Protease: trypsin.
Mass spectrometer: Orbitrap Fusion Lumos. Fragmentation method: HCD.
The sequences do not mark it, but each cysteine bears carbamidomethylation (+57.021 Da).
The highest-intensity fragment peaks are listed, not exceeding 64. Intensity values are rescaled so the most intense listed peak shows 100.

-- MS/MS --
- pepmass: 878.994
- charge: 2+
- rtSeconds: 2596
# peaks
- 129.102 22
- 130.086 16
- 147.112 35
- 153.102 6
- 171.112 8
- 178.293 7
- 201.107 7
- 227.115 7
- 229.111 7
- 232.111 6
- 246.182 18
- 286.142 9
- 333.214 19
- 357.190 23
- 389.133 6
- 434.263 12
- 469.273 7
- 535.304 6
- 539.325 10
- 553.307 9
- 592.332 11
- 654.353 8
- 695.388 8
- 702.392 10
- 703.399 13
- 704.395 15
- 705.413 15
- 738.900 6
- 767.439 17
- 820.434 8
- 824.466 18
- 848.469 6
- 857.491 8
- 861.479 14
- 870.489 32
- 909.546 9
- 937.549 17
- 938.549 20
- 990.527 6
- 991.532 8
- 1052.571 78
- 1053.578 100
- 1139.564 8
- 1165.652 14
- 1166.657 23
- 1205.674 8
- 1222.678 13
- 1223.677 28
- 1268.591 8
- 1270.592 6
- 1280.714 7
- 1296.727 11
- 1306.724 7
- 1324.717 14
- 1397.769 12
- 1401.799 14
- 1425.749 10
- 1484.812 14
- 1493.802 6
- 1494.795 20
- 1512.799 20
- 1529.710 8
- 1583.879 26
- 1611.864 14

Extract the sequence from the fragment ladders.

The 2+ precursor at m/z 878.994 corresponds to a neutral mass of 1755.973 Da.

The y series goes from the C-terminus, and its starting value is water plus a proton (19.018):
y1 147.112: +128.094 = K
y2 246.182: +99.070 = V
y3 333.214: +87.032 = S
y4 434.263: +101.049 = T
y5 535.304: +101.041 = T
y6 592.332: +57.028 = G
y7 705.413: +113.081 = L/I
y8 820.434: +115.021 = D
y10 990.527: +170.093 = tentatively A + V, or G + L/I, order unknown
Step from the final y ion to the whole peptide (MH+): 766.45 = unidentified residues

b series, N-terminal end first, starting from the mass of a proton (1.007):
b(n) 357.190: +356.183 = unidentified residues
b(n) 553.307: +196.117 = tentatively P + V, order unknown
b(n) 654.353: +101.046 = T
b(n) 767.439: +113.086 = L/I
b(n) 824.466: +57.027 = G
b(n) 937.549: +113.083 = L/I
b(n) 1052.571: +115.022 = D
b(n) 1165.652: +113.081 = L/I
b(n) 1222.678: +57.026 = G

Partial sequence: [gap 356.183][gap 196.117]TLGLDLGTTSVK. L is written for L/I.

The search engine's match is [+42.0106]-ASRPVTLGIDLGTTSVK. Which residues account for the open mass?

[+42.0106]-ASR accounts for the 356.183 gap (calc. 356.181).
PV accounts for the 196.117 gap (calc. 196.121).
Its calculated mass is 1755.973 Da, and the precursor gives 1755.973.

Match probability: 99%
Identified fragments:
* 129.102 = y1-H2O
* 130.086 = y1-NH3
* 147.112 = y1
* 171.112 = int. LG
* 246.182 = y2
* 333.214 = y3
* 357.190 = b3
* 434.263 = y4
* 469.273 = b9^2+
* 535.304 = y5
* 553.307 = b5
* 592.332 = y6
* 654.353 = b6
* 705.413 = y7
* 767.439 = b7
* 820.434 = y8
* 824.466 = b8
* 870.489 = precursor-NH3^2+
* 909.546 = a9
* 937.549 = b9
* 990.527 = y10
* 991.532 = y10 M+1
* 1052.571 = b10
* 1053.578 = b10 M+1
* 1165.652 = b11
* 1205.674 = b12-NH3
* 1222.678 = b12
* 1306.724 = b13-NH3
* 1493.802 = b15-H2O
* 1494.795 = b15-NH3